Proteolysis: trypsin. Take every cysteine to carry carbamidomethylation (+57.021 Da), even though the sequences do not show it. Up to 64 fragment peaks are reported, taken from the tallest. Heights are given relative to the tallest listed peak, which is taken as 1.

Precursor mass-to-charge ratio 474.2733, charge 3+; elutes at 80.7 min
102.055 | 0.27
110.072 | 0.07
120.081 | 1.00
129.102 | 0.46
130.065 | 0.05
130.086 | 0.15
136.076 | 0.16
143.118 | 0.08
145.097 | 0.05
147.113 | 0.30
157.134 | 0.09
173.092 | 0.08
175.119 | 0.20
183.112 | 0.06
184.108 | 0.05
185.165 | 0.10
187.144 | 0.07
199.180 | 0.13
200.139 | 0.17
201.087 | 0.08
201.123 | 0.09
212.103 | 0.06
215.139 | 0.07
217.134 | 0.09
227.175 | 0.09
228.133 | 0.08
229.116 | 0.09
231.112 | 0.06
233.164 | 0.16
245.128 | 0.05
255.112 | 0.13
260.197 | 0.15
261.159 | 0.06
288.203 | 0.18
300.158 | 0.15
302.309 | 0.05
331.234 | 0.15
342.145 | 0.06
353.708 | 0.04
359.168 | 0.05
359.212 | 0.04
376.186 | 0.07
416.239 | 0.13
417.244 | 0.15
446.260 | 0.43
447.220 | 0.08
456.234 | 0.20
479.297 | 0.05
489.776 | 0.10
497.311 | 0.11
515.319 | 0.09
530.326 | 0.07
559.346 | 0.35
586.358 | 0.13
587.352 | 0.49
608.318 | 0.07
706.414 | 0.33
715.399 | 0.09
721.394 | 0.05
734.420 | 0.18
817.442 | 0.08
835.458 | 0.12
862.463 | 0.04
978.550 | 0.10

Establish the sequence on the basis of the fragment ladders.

From precursor m/z 474.2733 and charge 3+, the neutral mass comes to 1419.798 Da.

Start at 19.018 (water plus a proton) and follow the y series from the C-terminus:
y1 147.113: +128.095 = K
y2 260.197: +113.084 = L/I
y3 331.234: +71.037 = A
y4 446.260: +115.026 = D
y5 559.346: +113.086 = L/I
y6 706.414: +147.068 = F
y7 835.458: +129.044 = E
Last y ion to whole peptide (MH+): 585.35 = a gap (residues unknown)

The b series is read from the N-terminus and starts from a proton (1.007):
b2 200.139: +199.132 = maybe A + K; order not shown
b ion 515.319: +315.180 = a gap (residues unknown)
b ion 586.358: +71.039 = A
b ion 715.399: +129.041 = E
b ion 862.463: +147.064 = F

These singly charged ions give only part of the sequence: {199.132}{315.180}AEFLDALK. L is written for L/I.

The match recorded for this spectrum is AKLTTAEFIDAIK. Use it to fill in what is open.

AK weighs 199.132, for the gap of 199.132.
LTT weighs 315.179, for the gap of 315.180.
Total: 1419.797 Da calculated, 1419.798 Da from the precursor.

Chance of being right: 0.99
Matched peaks: 102.06 -> Imm-E, 120.08 -> Imm-F, 129.10 -> y1-H2O, 130.09 -> y1-NH3, 145.10 -> int TA-CO, 147.11 -> y1, 173.09 -> int TA, 183.11 -> b2-NH3, 187.14 -> int LT-CO, 200.14 -> b2, 201.09 -> int AE, 201.12 -> int ID-CO, 215.14 -> int LT, 229.12 -> int ID, 233.16 -> int FI-CO, 260.20 -> y2, 261.16 -> int FI, 300.16 -> int IDA, 331.23 -> y3, 353.71 -> y6++, 376.19 -> int FID, 446.26 -> y4, 447.22 -> int FIDA, 497.31 -> b5-H2O, 515.32 -> b5, 559.35 -> y5, 586.36 -> b6, 706.41 -> y6, 715.40 -> b7, 817.44 -> y7-H2O, 835.46 -> y7, 862.46 -> b8